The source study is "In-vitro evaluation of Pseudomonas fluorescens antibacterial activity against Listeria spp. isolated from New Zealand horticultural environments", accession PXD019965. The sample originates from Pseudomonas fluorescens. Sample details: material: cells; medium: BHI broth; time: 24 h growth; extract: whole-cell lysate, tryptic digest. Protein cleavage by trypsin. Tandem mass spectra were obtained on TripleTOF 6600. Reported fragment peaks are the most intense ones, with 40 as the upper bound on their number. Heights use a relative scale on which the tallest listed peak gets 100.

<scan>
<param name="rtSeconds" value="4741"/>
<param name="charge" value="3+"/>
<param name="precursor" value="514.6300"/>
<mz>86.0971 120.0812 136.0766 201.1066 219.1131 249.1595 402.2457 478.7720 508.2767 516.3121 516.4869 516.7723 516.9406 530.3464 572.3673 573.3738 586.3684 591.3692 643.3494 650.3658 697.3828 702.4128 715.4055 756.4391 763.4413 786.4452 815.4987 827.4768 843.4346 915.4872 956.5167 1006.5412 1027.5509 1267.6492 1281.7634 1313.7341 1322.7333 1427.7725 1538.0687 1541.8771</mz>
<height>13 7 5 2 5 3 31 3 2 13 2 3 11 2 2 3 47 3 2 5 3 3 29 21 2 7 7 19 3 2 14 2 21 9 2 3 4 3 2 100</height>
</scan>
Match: IFRLPEAEAIINR [fair]; alternatively LFRLPEAEAIINR [speculative]
Leucine and isoleucine cannot be told apart here.
Neutral mass: 1540.868 Da
What each peak is, assuming the first: {"y(3)": 402.2457, "y(5)": 586.3684, "y(6)": 715.4055, "y(7)": 786.4452, "y(8)": 915.4872, "b(4)": 530.3464, "b(6)": 756.4391, "b(7)": 827.4768, "b(8)": 956.5167, "b(9)": 1027.5509, "precursor": 1541.8771, "immonium L/I": 86.0971, "immonium F": 120.0812}